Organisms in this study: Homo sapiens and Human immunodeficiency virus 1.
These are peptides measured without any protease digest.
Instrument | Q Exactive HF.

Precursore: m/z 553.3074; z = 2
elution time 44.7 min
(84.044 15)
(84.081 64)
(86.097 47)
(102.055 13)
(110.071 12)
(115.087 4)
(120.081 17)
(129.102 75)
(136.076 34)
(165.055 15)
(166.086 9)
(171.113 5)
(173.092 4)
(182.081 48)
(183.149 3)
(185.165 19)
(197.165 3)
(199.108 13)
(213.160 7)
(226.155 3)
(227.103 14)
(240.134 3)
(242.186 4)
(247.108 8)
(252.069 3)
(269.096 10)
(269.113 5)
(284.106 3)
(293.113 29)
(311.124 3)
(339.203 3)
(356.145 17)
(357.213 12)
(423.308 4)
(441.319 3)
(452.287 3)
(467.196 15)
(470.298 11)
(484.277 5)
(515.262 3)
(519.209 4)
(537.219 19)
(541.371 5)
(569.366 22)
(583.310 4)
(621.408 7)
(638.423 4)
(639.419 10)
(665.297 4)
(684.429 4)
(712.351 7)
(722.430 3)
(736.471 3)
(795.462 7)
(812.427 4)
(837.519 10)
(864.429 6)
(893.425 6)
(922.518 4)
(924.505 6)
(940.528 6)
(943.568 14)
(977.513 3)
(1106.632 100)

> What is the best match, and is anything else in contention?
1) KIKAPTPTCF: 99%

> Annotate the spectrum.
166.086 → y1
269.096 → y2
467.196 → y4
665.297 → y6
864.429 → y8
977.513 → y9
242.186 → b2
441.319 → b4
639.419 → b6
736.471 → b7
837.519 → b8
940.528 → b9
423.308 → b4-18
621.408 → b6-18
922.518 → b9-18
84.081 → K-17 immonium
86.097 → L/I immonium
120.081 → F immonium
Probable second peptide in the scan: LVKEVPEEY, charge 2, m/z 553.29; its peaks: y1 182.081, b2 213.160, y2 311.124, b4 470.298, y4 537.219, b5 569.366, b7 795.462, y7 893.425, b8 924.505